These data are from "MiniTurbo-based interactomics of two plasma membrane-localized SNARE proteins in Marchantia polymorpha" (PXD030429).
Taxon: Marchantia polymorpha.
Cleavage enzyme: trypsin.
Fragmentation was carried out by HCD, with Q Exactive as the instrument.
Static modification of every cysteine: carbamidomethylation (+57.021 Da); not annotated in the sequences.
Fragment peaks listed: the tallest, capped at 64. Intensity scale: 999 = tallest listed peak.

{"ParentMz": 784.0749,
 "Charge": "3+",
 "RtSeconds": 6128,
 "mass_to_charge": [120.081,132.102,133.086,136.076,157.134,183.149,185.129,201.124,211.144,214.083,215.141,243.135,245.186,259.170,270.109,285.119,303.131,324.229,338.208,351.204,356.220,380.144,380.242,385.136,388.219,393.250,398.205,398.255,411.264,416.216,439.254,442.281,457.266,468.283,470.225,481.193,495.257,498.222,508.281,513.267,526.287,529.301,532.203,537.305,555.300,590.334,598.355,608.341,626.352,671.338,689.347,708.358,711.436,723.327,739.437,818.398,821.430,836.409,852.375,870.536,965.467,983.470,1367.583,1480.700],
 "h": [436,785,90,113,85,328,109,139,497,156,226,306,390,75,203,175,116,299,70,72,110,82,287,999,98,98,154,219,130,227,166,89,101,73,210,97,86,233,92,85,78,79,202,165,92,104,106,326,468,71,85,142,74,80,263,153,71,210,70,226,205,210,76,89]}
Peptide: ELLTSYEFPGDDIPIISGSALL
Match confidence: high
Calculated monoisotopic mass: 2349.1992 Da
Backbone bonds with an ion: 9 of 21
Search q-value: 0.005
Measured neutral mass: 2349.203 Da
Cleavage: one end was not made by the enzyme
Order not shown by the fragments: E1-L2, S5-E7, P9-D12, P14-A20
Ion assignments: imm. F = 120.081, y1 = 132.102, imm. Y = 136.076, a2 = 215.141, b2 = 243.135, y2 = 245.186, int. PGD = 270.109, int. SGSA = 303.131, int. IPI = 324.229, b3-H2O = 338.208, b3 = 356.220, int. SYE = 380.144, int. PGDD = 385.136, int. PIIS = 411.264, b4-H2O = 439.254, b4 = 457.266, int. PIISG = 468.283, int. TSYE = 481.193, int. PGDDI = 498.222, b5-H2O = 526.287, y6-H2O = 529.301, b6-H2O = 689.347, b7-H2O = 818.398, b7 = 836.409, y9 = 870.536, b8-H2O = 965.467, b8 = 983.470, b12 = 1367.583, b13 = 1480.700